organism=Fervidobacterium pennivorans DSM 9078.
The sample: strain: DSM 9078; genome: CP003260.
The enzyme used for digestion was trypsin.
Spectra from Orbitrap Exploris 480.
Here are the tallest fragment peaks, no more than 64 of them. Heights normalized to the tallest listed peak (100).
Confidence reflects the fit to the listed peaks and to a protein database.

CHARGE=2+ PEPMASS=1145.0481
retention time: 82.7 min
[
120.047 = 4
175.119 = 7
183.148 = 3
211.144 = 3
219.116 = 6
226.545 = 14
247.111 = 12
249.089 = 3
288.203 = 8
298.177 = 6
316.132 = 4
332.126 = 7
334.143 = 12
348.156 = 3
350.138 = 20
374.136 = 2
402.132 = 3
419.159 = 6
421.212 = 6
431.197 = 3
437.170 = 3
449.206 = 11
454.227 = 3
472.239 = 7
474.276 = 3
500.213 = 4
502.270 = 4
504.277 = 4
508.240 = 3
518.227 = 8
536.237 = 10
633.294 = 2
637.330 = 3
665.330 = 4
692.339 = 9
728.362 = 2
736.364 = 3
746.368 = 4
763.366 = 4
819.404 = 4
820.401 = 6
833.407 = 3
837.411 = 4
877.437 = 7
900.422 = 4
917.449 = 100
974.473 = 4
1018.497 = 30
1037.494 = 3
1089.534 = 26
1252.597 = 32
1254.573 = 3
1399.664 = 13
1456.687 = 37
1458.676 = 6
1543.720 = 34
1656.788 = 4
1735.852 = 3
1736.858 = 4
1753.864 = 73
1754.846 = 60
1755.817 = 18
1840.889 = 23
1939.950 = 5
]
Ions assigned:
ion	m/z
y1	175.12
internal PL-CO	183.15
internal PL	211.14
internal M(ox)V-CO	219.12
internal M(ox)V	247.11
internal TM(ox)	249.09
y2	288.20
internal SPL	298.18
internal M(ox)VS-H2O	316.13
b3-H2O	332.13
internal M(ox)VS	334.14
internal TM(ox)V	348.16
b3	350.14
a4	421.21
b4-H2O	431.20
b4	449.21
b5-CH4SO	472.24
y4	504.28
a5	508.24
b5-H2O	518.23
b5	536.24
b6	633.29
internal PLSGFY	665.33
y6	692.34
b7-H2O	728.36
b7	746.37
y8	820.40
b8	833.41
y17++	877.44
y9-NH3	900.42
y9	917.45
y10	1018.50
b10	1037.49
y11	1089.53
y12	1252.60
y13	1399.66
y14	1456.69
y15	1543.72
y17-H2O	1735.85
y17-H2O 13C	1736.86
y17	1753.86
y18	1840.89
y19	1939.95
Sequence: TTM(ox)VSPLSGFYATPGAGMSEIR (secure, 99%)
Elemental formula: C99H157N25O33S2
Theoretical neutral mass: 2288.0817 Da
Explained intensity: 78%
Protein: Aminotransferase (Ferpe_1560, H9UDN4)
Protein positions: 350-371
Protein's organism: Fervidobacterium pennivorans